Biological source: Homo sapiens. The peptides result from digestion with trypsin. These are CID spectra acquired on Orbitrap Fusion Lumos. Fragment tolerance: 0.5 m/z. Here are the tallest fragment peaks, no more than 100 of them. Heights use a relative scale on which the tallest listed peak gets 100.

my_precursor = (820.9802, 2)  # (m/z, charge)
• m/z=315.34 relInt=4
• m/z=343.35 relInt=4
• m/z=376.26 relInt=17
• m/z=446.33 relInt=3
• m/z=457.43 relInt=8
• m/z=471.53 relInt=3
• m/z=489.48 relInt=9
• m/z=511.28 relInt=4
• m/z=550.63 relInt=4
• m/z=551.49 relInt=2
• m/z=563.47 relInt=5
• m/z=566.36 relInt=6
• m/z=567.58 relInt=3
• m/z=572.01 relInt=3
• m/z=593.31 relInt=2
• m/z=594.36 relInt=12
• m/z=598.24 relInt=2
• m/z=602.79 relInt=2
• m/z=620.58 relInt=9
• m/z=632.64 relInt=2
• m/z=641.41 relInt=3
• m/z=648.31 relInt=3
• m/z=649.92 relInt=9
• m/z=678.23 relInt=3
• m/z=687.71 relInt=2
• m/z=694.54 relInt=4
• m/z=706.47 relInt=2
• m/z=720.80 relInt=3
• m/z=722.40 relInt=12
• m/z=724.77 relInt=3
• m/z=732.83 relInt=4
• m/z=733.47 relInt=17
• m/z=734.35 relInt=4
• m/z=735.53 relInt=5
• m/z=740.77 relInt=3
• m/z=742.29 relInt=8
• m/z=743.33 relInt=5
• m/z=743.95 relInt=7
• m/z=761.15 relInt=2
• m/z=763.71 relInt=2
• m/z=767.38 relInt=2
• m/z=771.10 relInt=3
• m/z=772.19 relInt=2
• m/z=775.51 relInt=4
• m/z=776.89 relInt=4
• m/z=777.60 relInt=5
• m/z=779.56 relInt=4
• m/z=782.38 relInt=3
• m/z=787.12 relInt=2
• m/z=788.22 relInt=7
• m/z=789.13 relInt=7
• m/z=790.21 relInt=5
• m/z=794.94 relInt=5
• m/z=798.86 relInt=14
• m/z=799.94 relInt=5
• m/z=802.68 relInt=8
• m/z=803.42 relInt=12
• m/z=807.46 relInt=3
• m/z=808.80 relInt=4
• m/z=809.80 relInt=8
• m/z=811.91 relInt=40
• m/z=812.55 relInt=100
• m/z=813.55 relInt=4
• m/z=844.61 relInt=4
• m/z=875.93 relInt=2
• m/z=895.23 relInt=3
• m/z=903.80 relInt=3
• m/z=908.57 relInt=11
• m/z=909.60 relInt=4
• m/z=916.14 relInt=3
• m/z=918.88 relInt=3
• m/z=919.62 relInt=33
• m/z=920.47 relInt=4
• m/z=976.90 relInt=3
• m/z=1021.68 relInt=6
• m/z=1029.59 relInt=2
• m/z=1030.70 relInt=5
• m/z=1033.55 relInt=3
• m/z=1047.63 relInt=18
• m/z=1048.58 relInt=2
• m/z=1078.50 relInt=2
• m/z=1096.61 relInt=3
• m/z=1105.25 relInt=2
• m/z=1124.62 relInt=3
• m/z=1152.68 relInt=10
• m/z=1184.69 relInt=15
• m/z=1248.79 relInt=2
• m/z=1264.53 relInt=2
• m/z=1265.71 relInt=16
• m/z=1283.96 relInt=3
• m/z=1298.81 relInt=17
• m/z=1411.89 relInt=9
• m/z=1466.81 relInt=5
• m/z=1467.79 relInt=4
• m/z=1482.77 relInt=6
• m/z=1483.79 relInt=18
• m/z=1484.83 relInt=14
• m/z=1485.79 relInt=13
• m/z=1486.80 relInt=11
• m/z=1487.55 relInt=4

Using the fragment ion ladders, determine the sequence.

Precursor neutral mass is 1639.946 Da (m/z 820.9802, charge state 2+).

y series, read from the C-terminus, beginning at water plus a proton (19.018):
y1 376.26: +357.24 = K(+229.16)
y2 489.48: +113.22 = L/I
y3 620.58: +131.10 = M
y4 733.47: +112.89 = L/I
y 919.62: +186.15 = perhaps W, or A + D, or E + G, or S + V (order unknown)
y 1047.63: +128.01 = Q
y 1184.69: +137.06 = H
y 1298.81: +114.12 = N
Between the last y ion and the whole peptide (MH+): 342.14 = L/I with the terminal +229.16

The b series goes from the N-terminus, and its starting value is a proton (1.007):
b1 343.35: +342.34 = L/I with the terminal +229.16
b2 457.43: +114.08 = N
b3 594.36: +136.93 = H
b4 722.40: +128.04 = Q
b5 779.56: +57.16 = G
b6 908.57: +129.01 = E
b7 1021.68: +113.11 = L/I
b8 1152.68: +131.00 = M
b9 1265.71: +113.03 = L/I
Last b ion to whole peptide (MH+, less water): 357.23 = K(+229.16)

The assignment is [TMT6plex]-LNHQGELMLK[TMT6plex], and calculation gives its mass as 1639.949 Da. Caveat: nothing in these steps tells L from I.

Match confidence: 0.99
What each peak is: 315.34 a1, 343.35 b1, 376.26 y1, 457.43 b2, 489.48 y2, 566.36 a3, 594.36 b3, 620.58 y3, 649.92 y9++, 694.54 a4, 722.40 b4, 733.47 y4, 734.35 y4 isotope, 779.56 b5, 811.91 precursor-H2O++, 844.61 y5-H2O, 908.57 b6, 909.60 b6 isotope, 919.62 y6, 920.47 y6 isotope, 1021.68 b7, 1029.59 y7-H2O, 1030.70 y7-NH3, 1047.63 y7, 1048.58 y7 isotope, 1152.68 b8, 1184.69 y8, 1248.79 b9-NH3, 1265.71 b9, 1298.81 y9